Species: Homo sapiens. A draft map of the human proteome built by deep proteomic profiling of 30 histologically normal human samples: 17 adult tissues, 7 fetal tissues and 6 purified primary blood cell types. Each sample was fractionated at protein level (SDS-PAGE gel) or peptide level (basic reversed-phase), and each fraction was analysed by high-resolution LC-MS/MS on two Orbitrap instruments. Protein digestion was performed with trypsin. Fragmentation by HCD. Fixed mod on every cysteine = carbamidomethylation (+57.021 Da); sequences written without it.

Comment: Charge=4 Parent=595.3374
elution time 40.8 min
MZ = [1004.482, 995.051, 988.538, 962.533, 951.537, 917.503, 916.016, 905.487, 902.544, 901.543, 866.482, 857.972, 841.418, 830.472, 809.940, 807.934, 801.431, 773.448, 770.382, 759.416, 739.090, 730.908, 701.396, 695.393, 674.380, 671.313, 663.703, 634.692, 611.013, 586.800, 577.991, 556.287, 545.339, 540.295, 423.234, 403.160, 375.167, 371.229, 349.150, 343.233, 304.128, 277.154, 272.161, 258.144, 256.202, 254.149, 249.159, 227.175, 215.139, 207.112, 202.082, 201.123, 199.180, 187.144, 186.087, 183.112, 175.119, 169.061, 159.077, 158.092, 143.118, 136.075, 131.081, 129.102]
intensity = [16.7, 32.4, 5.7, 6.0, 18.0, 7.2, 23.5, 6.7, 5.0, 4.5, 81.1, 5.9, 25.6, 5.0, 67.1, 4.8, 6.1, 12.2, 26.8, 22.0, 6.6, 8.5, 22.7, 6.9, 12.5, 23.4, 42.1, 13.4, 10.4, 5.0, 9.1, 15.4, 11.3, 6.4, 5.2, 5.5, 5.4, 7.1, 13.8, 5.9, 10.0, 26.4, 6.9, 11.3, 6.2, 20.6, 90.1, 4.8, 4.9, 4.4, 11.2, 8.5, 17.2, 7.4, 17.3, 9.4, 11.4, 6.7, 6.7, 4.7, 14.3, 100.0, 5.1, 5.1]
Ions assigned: y(1) +R at 175.12 | y(5) at 545.34 | y(6) +E at 674.38 | y(7) +V at 773.45 | y(8) +K at 901.54 | y(12)++ at 730.91 | y(13)++ +G at 759.42 | y(14)++ +T at 809.94 | y(14)+++ at 540.30 | y(15)++ +L at 866.48 | y(15)+++ at 577.99 | y(16)++ +V at 916.02 | y(16)+++ at 611.01 | y(17)++ +A at 951.54 | y(17)+++ at 634.69 | y(18)++ +S at 995.05 | y(18)+++ at 663.70 | y(19)+++ +L at 701.40 | y(20)+++ +L at 739.09 | b(2) +YL at 277.15 | b(16)++ at 917.50 | y(1)-NH3 at 158.09 | y(14)-NH3++ at 801.43 | y(15)-NH3++ at 857.97 | a(2) at 249.16 | SA-CO internal at 131.08 | SA internal at 159.08 | LS-H2O internal at 183.11 | LT-CO internal at 187.14 | LL-CO internal at 199.18 | LS internal at 201.12 | LT internal at 215.14 | LL internal at 227.18 | LSA-H2O internal at 254.15 | EK internal at 258.14 | LSA internal at 272.16 | LSAV internal at 371.23 | Y immonium at 136.08 | y(8) 13C at 902.54
Sequences that fit:
1) YLLSAVLTGHRHEKVEAVLSR (prob. 99%)
Modifications: none
Formula: C106H176N32O30
Calculated monoisotopic mass: 2377.3230 Da
Precursor mass error: -1.1 ppm
Matched intensity: 75%
Protein's organism: Homo sapiens
Residues whose order the peaks leave open: H10-E13, A17-S20